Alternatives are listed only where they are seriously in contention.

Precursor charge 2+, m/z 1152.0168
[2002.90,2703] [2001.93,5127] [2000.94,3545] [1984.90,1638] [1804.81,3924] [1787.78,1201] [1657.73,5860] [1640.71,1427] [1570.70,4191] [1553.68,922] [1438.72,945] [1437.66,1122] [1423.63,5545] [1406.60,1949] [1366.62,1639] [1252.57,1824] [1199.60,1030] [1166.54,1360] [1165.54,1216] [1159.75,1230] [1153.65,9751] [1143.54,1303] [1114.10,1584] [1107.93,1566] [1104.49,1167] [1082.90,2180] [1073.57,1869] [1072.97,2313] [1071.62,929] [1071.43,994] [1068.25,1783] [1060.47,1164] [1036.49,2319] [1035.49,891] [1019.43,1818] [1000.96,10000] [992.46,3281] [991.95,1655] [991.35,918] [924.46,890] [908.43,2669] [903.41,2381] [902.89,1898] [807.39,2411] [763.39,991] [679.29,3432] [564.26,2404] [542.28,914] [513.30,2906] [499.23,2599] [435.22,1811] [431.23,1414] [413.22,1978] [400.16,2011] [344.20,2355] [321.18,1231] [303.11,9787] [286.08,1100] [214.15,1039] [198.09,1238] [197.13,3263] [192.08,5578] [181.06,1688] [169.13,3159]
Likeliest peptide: C(+71.04)QPVFSFGNSEQTKDENSSK
Reliability: medium
Close rivals: none in contention
Peak identities:
1000.96,y(18)^2
303.11,b(2)
1657.73,y(15)
1423.63,y(13)
2001.93,y(18) iso1
1570.70,y(14)
1804.81,y(16)
2000.94,y(18)
679.29,y(6)
992.46,y(18)-NH3^2
197.13,int. PV
169.13,int. PV-CO
908.43,y(8)
499.23,b(4)
807.39,y(7)
564.26,y(5)
344.20,int. PVF
1036.49,y(9)
400.16,b(3)
1406.60,y(13)-NH3
902.89,y(16)^2
1252.57,y(11)
435.22,y(4)
991.95,y(18)-H2O^2
1366.62,y(12)
1640.71,y(15)-NH3
431.23,int. PVFS
1166.54,y(10) iso1
321.18,y(3)
1165.54,y(10)
1787.78,y(16)-NH3
286.08,b(2)-NH3
1553.68,y(14)-NH3

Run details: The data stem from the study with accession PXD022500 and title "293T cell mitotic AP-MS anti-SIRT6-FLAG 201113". The sample was sourced from Homo sapiens. The study asks how SIRT6 and the anaphase-promoting complex (APC/C) regulate each other during mitosis. HEK293T cells stably expressing FLAG-tagged SIRT6 or an empty vector were arrested in mitosis with paclitaxel, and anti-FLAG immunoprecipitates were analysed by affinity purification mass spectrometry to find SIRT6 interaction partners. Experimental condition: strain: HEK293T; material: cells; treatment: paclitaxel (mitotic arrest); time: mitosis; medium: DMEM with 10% fetal bovine serum; extract: anti-FLAG immunoprecipitation, in-gel digest. Proteins were digested with trypsin. Run on Q Exactive HF, fragmented with HCD.